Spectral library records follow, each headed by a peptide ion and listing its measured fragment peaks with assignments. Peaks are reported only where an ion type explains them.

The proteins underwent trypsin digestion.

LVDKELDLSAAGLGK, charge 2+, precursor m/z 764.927
(147.116,4) = y1, (185.167,16) = a2, (204.135,11) = y2, (213.165,6) = b2,
(244.133,16) = internal-DK, (317.219,5) = y3, (328.182,5) = b3, (374.247,23) = y4,
(445.277,16) = y5, (456.276,8) = b4, (486.261,4) = internal-DKEL, (516.318,11) = y6,
(567.324,18) = b5-H2O, (578.308,3) = b11++, (585.327,22) = b5, (601.338,14) = y12++,
(603.348,32) = y7, (698.397,24) = b6, (716.439,47) = y8, (813.425,25) = b7,
(831.464,47) = y9, (926.505,13) = b8, (944.549,90) = y10, (1073.586,100) = y11,
(1316.709,41) = y13, (1415.746,5) = y14
Probability: 0.99